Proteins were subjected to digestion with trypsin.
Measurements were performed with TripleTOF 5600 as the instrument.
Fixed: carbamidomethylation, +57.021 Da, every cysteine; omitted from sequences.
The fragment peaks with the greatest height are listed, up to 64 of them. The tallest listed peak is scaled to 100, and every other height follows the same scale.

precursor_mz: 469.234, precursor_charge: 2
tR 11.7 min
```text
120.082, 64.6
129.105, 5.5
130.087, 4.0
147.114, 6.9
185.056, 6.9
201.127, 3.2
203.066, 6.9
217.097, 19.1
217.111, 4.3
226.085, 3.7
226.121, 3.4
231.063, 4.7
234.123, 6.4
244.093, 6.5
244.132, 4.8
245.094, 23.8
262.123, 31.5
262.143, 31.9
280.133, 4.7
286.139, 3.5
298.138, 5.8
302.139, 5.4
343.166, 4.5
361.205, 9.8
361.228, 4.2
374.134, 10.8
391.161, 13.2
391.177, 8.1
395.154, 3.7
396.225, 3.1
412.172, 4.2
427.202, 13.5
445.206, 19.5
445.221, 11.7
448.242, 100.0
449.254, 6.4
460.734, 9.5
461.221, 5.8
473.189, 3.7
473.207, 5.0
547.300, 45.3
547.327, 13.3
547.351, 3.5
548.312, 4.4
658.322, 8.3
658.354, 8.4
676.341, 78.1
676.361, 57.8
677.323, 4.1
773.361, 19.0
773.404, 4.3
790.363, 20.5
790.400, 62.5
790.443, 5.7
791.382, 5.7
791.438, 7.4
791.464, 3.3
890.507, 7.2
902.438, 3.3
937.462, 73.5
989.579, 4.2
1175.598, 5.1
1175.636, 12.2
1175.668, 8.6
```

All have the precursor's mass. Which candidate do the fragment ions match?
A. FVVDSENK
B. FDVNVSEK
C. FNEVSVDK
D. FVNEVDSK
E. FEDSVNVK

C - FNEVSVDK. In terms of matched b and y ions, the counts are 3 for A, 2 for B, 10 for C, 3 for D and 2 for E.

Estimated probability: 99%
Fragment annotation:
mz,ion
147.11,y1
262.14,y2
361.21,y3
448.24,y4
547.30,y5
676.36,y6
790.40,y7
262.12,b2
391.16,b3
676.34,b6
130.09,y1-NH3
244.13,y2-H2O
658.35,y6-H2O
245.09,b2-NH3
374.13,b3-NH3
473.21,b4-NH3
658.32,b6-H2O
773.36,b7-H2O
234.12,a2
226.09,int NE-H2O
244.09,int NE
302.14,int SVD
343.17,int NEV
120.08,F immonium